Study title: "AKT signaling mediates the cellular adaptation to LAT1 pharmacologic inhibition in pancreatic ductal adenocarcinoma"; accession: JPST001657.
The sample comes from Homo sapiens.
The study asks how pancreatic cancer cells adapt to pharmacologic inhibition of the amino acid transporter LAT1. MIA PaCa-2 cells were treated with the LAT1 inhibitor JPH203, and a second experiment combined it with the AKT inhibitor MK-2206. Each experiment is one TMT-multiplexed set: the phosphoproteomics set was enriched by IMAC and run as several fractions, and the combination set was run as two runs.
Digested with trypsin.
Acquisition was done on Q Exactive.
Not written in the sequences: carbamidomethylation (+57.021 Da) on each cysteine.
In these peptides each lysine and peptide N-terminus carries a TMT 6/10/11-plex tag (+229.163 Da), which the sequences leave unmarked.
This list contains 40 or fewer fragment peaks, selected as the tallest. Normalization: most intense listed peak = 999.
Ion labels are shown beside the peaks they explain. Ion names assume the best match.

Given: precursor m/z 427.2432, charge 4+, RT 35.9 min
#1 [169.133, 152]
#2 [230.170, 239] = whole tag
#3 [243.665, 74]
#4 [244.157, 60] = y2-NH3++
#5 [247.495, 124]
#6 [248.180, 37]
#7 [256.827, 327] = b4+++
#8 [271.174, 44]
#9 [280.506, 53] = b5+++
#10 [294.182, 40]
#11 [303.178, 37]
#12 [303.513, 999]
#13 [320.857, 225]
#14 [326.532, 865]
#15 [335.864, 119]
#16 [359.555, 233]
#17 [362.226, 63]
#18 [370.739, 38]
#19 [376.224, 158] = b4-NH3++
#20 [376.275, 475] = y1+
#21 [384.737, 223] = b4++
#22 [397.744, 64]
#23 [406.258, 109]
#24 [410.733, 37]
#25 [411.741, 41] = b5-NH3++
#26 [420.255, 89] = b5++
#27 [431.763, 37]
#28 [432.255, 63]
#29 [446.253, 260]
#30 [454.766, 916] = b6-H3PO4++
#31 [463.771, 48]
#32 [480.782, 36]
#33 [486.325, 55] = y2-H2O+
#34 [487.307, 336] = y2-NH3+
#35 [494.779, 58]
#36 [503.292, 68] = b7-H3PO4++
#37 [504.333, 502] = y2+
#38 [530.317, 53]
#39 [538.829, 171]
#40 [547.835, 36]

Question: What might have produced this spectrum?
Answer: RRPEAS[Phospho]PVQK
Probability correct: 0.99
Runners-up: -

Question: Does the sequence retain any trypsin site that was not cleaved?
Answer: The sequence shows 1: after R1.